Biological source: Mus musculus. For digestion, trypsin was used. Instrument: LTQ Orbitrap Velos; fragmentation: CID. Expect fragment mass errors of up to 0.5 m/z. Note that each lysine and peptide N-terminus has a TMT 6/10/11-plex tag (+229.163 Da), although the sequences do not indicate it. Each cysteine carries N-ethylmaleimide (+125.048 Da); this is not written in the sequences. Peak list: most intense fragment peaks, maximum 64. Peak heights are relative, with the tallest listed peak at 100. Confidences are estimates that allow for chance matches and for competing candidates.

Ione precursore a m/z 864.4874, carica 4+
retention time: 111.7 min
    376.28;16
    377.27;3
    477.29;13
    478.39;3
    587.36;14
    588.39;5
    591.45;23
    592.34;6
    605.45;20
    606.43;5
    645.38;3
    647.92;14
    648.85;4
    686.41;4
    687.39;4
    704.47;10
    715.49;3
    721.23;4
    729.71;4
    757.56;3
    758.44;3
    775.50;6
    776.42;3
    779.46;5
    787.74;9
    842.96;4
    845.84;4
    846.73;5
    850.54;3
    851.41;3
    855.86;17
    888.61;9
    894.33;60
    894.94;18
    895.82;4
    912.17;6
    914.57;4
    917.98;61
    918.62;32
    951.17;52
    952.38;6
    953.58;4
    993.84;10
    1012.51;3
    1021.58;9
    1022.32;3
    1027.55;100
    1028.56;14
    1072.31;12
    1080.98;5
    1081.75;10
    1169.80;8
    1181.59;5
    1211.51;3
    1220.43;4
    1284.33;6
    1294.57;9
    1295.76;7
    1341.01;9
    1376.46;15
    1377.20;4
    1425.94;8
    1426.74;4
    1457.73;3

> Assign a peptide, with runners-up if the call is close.
TSVQFQNFLPTVVHPGDLQTQLAVQTK (confident, 99%)

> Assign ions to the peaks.
| m/z | ion |
|---|---|
| 376.28 | y1 |
| 477.29 | y2 |
| 605.45 | y3 |
| 704.47 | y4 |
| 775.50 | y5 |
| 888.61 | y6 |
| 645.38 | b4 |
| 1181.59 | b8 |
| 591.45 | b8(2+) |
| 1294.57 | b9 |
| 647.92 | b9(2+) |
| 914.57 | b14(2+) |
| 1169.80 | b19(2+) |
| 1284.33 | b21(2+) |
| 1341.01 | b22(2+) |
| 1376.46 | b23(2+) |
| 1425.94 | b24(2+) |
| 587.36 | y3-18 |
| 686.41 | y4-18 |
| 757.56 | y5-18 |
| 758.44 | y5-17 |
| 1072.31 | y18-18(2+) |
| 377.27 | y1 iso1 |
| 478.39 | y2 iso1 |
| 606.43 | y3 iso1 |
| 776.42 | y5 iso1 |
| 1295.76 | b9 iso1 |

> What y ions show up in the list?
y1, y2, y3, y4, y5 and y6.

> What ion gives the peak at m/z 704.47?
It is y4 at m/z 704.47: the last 4 residues (VQTK), charge 1+.

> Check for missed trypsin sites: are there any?
Zero.

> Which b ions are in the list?
b4, b8, b9, b14, b19, b21, b22, b23 and b24.